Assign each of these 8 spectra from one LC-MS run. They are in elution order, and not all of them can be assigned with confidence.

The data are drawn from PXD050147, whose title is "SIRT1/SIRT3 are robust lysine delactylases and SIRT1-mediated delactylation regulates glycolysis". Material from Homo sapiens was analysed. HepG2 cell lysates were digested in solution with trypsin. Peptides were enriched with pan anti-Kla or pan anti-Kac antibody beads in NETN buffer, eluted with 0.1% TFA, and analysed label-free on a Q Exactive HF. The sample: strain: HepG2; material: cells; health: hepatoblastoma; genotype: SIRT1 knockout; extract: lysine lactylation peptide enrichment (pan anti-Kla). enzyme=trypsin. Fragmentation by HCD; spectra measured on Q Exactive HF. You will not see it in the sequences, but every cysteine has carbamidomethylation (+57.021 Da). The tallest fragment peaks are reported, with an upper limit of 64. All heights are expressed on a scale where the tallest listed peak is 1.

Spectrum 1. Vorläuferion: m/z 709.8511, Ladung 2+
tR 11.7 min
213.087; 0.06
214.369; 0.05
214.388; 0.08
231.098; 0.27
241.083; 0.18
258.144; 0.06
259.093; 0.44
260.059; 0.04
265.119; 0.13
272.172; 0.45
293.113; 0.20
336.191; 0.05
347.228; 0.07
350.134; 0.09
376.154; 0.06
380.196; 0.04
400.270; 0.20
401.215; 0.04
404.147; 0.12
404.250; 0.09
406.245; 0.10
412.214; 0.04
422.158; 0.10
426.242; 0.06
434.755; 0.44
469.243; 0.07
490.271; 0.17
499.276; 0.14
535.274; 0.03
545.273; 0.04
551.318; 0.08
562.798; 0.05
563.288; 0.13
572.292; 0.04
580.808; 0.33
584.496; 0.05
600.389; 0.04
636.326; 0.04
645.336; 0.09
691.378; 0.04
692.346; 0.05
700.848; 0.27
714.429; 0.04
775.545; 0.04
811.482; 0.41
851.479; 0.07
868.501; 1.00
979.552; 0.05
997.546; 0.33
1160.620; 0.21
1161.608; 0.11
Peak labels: 231.10: a2 | 241.08: b2-H2O | 259.09: b2 | 265.12: int(EY-CO) | 272.17: y2 | 293.11: int(EY) | 350.13: int(YEG) | 400.27: y3 | 404.15: b3-H2O | 406.25: y6²⁺ | 422.16: b3 | 426.24: y7-NH3²⁺ | 434.76: y7²⁺ | 469.24: int(GPNK[Lactyl]) | 490.27: y8-H2O²⁺ | 499.28: y8²⁺ | 572.29: y9-NH3²⁺ | 580.81: y9²⁺ | 600.39: y4 | 636.33: y10-H2O²⁺ | 645.34: y10²⁺ | 700.85: precursor-H2O²⁺ | 714.43: y5 | 811.48: y6 | 851.48: y7-NH3 | 868.50: y7 | 997.55: y8 | 1160.62: y9
Candidates:
1. EEYEGPNK[Lactyl]KPR (confidence 0.75)

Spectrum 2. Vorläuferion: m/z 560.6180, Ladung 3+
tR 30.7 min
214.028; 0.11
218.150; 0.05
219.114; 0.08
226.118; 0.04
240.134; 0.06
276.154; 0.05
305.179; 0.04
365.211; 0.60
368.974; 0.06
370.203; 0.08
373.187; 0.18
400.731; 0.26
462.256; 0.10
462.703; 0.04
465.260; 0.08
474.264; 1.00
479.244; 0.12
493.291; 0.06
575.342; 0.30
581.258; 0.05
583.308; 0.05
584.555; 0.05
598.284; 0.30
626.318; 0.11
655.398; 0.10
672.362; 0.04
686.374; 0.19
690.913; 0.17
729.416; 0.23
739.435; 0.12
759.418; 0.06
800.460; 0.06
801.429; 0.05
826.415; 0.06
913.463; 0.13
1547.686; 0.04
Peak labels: 305.18: y3 | 479.24: y5 | 581.26: b5-NH3 | 598.28: b5 | 626.32: y6 | 826.42: y7 | 913.46: y8
Candidates:
1. KPEENPASK[Lactyl]FSSASK selected as M+1 (confidence 0.40)

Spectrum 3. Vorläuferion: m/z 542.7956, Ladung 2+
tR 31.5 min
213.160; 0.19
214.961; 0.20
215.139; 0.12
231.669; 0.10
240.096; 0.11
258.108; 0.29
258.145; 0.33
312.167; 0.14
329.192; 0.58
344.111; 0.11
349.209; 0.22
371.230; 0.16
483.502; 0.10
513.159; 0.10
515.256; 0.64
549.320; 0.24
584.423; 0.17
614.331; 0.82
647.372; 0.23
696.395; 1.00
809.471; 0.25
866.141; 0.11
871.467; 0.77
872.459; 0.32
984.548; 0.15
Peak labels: 258.11: b3-H2O | 349.21: y3 | 549.32: y4 | 696.40: y5 | 809.47: y6
Candidates:
1. SSTIFK[Lactyl]TTK (confidence 0.90)

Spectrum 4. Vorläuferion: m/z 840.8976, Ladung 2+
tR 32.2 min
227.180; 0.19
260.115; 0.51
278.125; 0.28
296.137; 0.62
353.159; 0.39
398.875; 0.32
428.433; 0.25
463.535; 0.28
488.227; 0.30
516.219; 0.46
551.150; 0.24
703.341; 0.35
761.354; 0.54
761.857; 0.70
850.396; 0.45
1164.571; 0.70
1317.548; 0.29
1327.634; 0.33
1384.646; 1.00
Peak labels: 278.13: b3-H2O | 296.14: b3 | 353.16: b4 | 488.23: a5 | 516.22: b5 | 703.34: y6 | 761.35: y13²⁺ | 761.86: y13²⁺ isotope | 850.40: y7 | 1164.57: y10 | 1327.63: y11 | 1384.65: y12
Candidates:
1. ASHGYGGK[Lactyl]FGVEQDR selected as M+1 (confidence 0.40)

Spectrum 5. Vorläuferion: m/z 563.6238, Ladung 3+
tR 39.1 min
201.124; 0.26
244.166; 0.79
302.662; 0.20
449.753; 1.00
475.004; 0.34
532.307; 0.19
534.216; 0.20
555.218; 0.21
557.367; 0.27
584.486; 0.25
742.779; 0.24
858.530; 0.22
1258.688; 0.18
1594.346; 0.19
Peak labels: 244.17: y2 | 555.22: b5 | 557.37: y5 | 858.53: y7
Candidates:
1. SDHNTSTSTK[Lactyl]SLLPK selected as M+1 (confidence 0.40)

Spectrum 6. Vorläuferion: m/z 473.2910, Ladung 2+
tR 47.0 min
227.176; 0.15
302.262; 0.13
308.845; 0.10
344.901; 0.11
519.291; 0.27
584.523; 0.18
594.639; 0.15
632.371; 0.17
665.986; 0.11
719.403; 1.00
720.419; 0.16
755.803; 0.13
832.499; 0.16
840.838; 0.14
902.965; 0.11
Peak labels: 227.18: b2 | 519.29: y4 | 632.37: y5 | 719.40: y6 | 832.50: y7
Candidates:
1. LLSISGK[Lactyl]R (confidence 0.70)

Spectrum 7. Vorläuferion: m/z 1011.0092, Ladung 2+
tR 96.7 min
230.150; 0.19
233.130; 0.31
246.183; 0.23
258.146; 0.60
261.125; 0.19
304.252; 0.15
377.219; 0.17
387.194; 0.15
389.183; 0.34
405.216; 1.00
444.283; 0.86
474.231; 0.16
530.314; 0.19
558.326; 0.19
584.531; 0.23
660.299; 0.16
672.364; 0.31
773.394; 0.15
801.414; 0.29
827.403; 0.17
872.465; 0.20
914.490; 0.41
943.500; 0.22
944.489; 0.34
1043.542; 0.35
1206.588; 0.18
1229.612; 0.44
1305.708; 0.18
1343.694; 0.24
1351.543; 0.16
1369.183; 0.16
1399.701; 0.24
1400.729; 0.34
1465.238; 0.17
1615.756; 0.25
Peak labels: 230.15: a2 | 246.18: y2 | 258.15: b2 | 377.22: a3 | 405.22: b3 | 444.28: y4 | 474.23: b4-H2O | 558.33: y5 | 660.30: b6-H2O | 672.36: y6 | 773.39: b7-H2O | 801.41: y7 | 914.49: y8 | 1043.54: y9 | 1229.61: y10
Candidates:
1. K[Lactyl]GFSEGLWEIENNPTVK selected as M+1 (confidence 0.90)

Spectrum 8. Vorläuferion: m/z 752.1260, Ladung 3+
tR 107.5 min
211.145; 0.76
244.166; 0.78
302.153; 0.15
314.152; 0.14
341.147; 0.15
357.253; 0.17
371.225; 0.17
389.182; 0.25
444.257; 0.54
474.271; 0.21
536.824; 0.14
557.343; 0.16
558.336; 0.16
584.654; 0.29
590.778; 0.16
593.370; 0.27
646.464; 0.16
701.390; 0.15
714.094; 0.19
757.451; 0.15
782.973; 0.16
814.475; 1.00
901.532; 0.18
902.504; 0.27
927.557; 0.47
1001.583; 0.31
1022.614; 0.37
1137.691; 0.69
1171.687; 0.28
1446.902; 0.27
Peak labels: 211.15: b2 | 371.23: int(IGK[Lactyl]) | 444.26: y4 | 557.34: y5 | 757.45: y6 | 814.48: y7 | 927.56: y8 | 1022.61: y19²⁺ | 1137.69: y10 | 1446.90: y13
Candidates:
1. LPPSLGN[Deamidated]KPVLPLIGK[Lactyl]LPATR (confidence 0.40)